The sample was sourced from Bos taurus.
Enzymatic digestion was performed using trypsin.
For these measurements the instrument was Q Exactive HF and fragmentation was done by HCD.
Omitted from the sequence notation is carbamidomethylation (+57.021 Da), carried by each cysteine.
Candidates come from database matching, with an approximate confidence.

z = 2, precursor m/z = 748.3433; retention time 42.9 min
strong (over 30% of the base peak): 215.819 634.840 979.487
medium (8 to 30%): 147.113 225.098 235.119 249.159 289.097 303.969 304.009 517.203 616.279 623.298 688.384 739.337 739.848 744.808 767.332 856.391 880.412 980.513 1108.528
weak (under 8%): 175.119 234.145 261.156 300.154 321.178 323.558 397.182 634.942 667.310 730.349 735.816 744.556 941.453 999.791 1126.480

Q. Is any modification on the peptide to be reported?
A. Nope.

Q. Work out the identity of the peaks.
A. 175.12 y1 +R | 767.33 y6 | 880.41 y7 +L | 979.49 y8 +V | 1108.53 y9 +E | 623.30 y10 2+ +H | 517.20 b4 | 616.28 b5 +V | 739.34 p-H2O 2+

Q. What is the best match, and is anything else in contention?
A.
* YSHEVLSEDNFR, almost certain

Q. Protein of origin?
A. Zinc finger CCCH-type containing, antiviral 1 (ZC3HAV1, E1BCF8), residues 108 to 119.